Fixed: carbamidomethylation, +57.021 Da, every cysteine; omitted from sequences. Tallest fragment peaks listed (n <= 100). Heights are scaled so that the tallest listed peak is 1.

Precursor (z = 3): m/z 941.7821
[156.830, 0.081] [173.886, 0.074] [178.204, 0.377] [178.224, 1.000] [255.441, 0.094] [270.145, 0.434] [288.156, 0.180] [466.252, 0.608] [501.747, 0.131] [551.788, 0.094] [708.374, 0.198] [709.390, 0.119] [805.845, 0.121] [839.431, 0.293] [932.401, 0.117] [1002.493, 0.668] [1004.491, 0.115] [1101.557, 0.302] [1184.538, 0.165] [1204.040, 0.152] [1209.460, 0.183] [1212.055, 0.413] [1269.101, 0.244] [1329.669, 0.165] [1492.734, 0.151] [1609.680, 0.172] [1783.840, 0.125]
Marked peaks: 270.145 -> b3-18; 288.156 -> b3; 466.252 -> y4; 501.747 -> y7^2+; 839.431 -> y6; 1002.493 -> y7; 1101.557 -> y8; 1212.055 -> y19^2+; 1329.669 -> y10; 1492.734 -> y11; 1609.680 -> b14; 1783.840 -> y13
What it could be:
  SSLLGSGDWHQYYDIVYMK[+114.0429]PHGR - high
Mods: a diglycine remnant of ubiquitin on K19 | Molecular formula: C127H183N35O37S | Calculated monoisotopic mass: 2822.3235 Da | Backbone bonds with an ion: 10 of 22 | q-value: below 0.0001 | Organism: Homo sapiens | Measured neutral mass: 2822.324 Da | Residues whose order the peaks leave open: S1-L3, G5-H10, Q11-Y12, M18-K19, P20-R23

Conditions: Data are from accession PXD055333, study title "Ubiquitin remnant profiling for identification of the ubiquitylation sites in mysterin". The sample originates from Homo sapiens. Conditions of this sample: strain: HEK293T; material: cells; genotype: mysterin ATPase mutant (K2426A/K2775A) overexpression; extract: K-ε-GG ubiquitin remnant peptide enrichment. Proteolysis: trypsin. Note that the data were acquired on Orbitrap Fusion Lumos with HCD fragmentation.